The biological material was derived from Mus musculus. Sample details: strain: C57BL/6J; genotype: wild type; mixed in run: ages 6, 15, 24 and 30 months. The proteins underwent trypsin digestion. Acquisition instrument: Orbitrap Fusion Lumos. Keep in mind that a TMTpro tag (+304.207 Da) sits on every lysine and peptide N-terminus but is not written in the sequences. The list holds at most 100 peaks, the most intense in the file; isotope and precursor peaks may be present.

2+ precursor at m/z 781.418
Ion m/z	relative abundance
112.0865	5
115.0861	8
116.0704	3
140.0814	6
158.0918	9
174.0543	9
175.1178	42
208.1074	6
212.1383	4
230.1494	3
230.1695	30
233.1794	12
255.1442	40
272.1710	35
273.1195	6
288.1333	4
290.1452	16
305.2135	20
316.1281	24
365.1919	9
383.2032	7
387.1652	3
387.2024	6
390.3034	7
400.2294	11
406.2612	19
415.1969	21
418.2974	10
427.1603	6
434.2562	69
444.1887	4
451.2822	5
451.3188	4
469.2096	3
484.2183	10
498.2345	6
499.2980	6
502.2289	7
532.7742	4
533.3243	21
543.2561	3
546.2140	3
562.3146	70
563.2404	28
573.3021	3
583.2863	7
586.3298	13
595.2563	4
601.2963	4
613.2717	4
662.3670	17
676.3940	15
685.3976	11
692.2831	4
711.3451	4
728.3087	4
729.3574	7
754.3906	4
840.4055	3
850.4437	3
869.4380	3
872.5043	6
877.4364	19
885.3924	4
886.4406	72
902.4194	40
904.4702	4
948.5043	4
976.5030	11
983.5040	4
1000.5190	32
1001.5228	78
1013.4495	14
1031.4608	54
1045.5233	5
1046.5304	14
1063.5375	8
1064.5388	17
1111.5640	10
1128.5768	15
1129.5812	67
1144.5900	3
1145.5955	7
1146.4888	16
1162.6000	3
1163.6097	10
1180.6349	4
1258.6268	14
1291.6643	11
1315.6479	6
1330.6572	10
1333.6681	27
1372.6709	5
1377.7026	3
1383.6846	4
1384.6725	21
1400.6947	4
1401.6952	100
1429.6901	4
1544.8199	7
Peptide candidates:
#1 EQPW[Dioxidation]VSVQPR (probable, 90%)
PTMs: dioxidation on W4
Elemental formula: C63[13C]7H109N17[15N]2O21
Bonds covered: 8 of 9
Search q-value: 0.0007
From protein: Cytoplasmic dynein 1 heavy chain 1 (Dync1h1, Q9JHU4)
Residues: 1346-1355
Organism: Mus musculus
Order not fixed by the main ion series: P3-W4
Ions assigned: 112.0865 is imm R-NH3, 158.0918 is y1-NH3, 175.1178 is y1, 255.1442 is y2-NH3, 272.1710 is y2, 305.2135 is whole tag, 383.2032 is y3-NH3, 400.2294 is y3, 406.2612 is a1, 415.1969 is internal-PW[Dioxidation]V, 434.2562 is b1, 444.1887 is internal-QPW[Dioxidation], 499.2980 is y4, 502.2289 is internal-PW[Dioxidation]VS, 543.2561 is internal-QPW[Dioxidation]V, 562.3146 is b2, 586.3298 is y5, 601.2963 is internal-PW[Dioxidation]VSV, 685.3976 is y6, 729.3574 is internal-PW[Dioxidation]VSVQ, 877.4364 is b4, 886.4406 is y7-NH3, 948.5043 is a5, 976.5030 is b5, 1000.5190 is y8, 1045.5233 is b6-H2O, 1063.5375 is b6, 1128.5768 is y9, 1144.5900 is b7-H2O, 1162.6000 is b7